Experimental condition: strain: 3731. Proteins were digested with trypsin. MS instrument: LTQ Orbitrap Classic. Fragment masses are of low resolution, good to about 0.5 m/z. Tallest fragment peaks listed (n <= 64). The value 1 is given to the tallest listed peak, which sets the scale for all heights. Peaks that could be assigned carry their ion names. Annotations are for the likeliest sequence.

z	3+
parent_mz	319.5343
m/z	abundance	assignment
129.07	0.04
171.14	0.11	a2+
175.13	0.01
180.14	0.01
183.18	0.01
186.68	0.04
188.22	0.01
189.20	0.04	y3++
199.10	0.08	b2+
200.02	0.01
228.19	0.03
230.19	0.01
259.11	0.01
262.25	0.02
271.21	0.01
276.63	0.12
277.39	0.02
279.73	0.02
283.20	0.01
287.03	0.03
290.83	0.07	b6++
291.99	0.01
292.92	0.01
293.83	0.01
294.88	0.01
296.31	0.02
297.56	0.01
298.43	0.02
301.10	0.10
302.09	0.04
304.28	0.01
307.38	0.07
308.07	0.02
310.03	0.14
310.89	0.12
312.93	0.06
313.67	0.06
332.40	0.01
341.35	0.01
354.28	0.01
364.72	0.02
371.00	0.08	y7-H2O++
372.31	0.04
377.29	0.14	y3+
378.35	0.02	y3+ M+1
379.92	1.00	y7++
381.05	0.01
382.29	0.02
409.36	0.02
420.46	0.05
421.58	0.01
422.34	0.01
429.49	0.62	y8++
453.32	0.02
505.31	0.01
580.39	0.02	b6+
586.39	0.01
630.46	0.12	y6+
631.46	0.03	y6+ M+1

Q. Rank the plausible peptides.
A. VVKPGVTTR - 0.99

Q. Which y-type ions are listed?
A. y3, y6, y7 and y8.

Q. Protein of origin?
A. Methionine aminopeptidase (map_2, A0A174TYG9), residues 30 to 38; the same sequence is also encoded elsewhere (other genes: 1).